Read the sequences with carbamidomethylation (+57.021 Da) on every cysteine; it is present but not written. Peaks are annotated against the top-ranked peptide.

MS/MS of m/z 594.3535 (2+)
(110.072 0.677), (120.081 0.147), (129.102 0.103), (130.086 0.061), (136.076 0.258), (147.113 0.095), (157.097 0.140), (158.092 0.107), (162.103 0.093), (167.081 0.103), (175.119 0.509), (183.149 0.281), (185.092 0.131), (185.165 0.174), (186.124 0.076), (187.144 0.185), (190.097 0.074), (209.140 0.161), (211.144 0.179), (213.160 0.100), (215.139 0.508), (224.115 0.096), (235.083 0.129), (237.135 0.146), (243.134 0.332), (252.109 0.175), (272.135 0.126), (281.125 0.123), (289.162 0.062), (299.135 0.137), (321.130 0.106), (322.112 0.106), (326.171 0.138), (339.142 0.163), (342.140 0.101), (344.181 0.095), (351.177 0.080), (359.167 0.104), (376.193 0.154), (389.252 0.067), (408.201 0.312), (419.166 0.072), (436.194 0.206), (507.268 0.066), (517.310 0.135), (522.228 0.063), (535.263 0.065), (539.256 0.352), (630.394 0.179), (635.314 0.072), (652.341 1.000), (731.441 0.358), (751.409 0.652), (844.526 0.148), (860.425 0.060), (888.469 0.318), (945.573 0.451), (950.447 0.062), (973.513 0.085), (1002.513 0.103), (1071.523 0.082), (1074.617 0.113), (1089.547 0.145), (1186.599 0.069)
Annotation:
175.12 y_1 +R
389.25 y_3 +TI
517.31 y_4 +Q
630.39 y_5 +L
731.44 y_6 +T
844.53 y_7 +L
945.57 y_8 +T
1074.62 y_9 +E
243.13 b_2 +IE
344.18 b_3 +T
158.09 y_1-NH3
326.17 b_3-H2O
215.14 a_2
Sequences that fit:
#1 IETLTLQTIR | 99%
Mods: none
Elemental formula: C52H94N14O17
Theoretical neutral mass: 1186.6921 Da
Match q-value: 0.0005
Order taken from the database: T8-I9

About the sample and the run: Organisms in this study: Spodoptera frugiperda and Trichoplusia ni. Sample details: strain: Sf21; material: cells; extract: tryptic peptides, high pH reversed-phase prefractionated; method: MaxQuant Andromeda peak list, HCD FTMS. Digestion enzyme: trypsin. The peak lists were processed by MaxQuant, which moves fragments of known charge to their 1+ m/z.